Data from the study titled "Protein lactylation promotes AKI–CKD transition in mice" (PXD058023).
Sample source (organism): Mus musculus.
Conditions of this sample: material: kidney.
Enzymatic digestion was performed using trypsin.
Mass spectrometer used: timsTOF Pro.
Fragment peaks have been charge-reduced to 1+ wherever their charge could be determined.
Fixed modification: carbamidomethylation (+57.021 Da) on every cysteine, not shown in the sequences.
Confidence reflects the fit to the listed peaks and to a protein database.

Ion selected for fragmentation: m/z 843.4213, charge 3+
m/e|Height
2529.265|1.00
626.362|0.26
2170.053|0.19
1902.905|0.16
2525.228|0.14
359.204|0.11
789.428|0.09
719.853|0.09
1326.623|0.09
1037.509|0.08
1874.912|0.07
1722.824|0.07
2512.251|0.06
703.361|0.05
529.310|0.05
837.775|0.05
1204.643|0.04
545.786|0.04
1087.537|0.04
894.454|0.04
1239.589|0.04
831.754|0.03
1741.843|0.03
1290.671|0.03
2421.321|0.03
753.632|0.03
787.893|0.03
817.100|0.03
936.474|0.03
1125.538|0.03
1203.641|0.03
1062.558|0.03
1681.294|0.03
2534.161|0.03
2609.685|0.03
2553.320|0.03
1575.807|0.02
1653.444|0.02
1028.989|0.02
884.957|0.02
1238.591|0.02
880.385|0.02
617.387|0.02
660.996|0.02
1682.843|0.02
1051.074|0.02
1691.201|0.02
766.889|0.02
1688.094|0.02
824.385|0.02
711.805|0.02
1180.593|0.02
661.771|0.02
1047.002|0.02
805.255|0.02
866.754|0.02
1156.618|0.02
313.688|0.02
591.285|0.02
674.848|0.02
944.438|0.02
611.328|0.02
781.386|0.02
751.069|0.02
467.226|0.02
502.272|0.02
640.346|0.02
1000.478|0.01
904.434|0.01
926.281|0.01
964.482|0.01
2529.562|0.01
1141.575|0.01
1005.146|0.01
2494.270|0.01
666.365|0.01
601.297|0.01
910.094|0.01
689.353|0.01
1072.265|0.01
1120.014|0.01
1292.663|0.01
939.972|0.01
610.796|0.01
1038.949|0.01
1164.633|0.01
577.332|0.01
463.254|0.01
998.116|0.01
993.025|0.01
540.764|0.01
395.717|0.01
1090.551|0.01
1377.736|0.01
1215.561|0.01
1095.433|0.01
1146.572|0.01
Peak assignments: y3 +PSR at 359.20 | y5 +GL at 529.31 | y6 +P at 626.36 | y6²⁺ at 313.69 | y7 +Y at 789.43 | y9 +TM(ox) at 1037.51 | y11²⁺ +GS at 591.29 | y12 +G at 1238.59 | y14²⁺ +LS at 719.85 | y17²⁺ +HIV at 894.45 | b8 at 1090.55 | b8²⁺ at 545.79 | b9 +L at 1203.64 | b10 +S at 1290.67 | b16 at 1902.91 | b17²⁺ +P at 1000.48 | b18²⁺ +G at 1028.99 | b19 +L at 2170.05 | y12-H2O²⁺ at 610.80 | b14-H2O²⁺ at 787.89 | b20-NH3²⁺ at 1125.54 | a8 at 1062.56 | a16 at 1874.91
Sequences that fit:
* SEFYK(hib)HIVLSGGSTM(ox)YPGLPSR [35%]
Neutral mass: 2527.242 Da